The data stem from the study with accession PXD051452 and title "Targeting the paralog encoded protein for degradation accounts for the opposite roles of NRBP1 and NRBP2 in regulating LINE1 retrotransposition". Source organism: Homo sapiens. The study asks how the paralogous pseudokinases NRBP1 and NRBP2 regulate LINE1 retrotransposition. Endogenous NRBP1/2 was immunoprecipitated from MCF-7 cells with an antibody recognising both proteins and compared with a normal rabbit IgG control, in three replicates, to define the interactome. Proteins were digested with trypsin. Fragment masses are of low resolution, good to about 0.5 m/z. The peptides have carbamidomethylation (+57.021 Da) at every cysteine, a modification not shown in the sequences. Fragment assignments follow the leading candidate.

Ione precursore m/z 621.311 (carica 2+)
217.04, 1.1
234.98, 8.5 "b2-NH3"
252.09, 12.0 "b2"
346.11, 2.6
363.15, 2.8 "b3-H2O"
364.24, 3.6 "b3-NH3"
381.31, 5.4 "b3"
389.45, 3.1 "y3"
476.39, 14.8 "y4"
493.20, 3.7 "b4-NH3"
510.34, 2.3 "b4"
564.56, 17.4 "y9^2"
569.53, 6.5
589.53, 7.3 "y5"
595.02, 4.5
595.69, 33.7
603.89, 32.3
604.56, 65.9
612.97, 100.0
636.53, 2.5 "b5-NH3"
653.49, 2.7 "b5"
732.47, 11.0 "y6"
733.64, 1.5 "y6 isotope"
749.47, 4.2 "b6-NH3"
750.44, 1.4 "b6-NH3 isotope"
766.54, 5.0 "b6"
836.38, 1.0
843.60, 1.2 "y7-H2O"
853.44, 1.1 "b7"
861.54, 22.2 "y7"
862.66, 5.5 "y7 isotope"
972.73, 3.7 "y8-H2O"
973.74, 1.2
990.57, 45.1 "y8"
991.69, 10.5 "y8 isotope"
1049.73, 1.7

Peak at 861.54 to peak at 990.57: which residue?
For a gap of 129.03, the match is glutamate (E), with residue mass 129.04.

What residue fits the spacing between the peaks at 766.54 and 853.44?
Gap of 86.90 observed, consistent with residue mass 87.03 for serine (S).

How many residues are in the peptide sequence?
Residue count: 10.

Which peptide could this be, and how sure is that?
NHEEE[Methyl]ISTLR, strong, 90%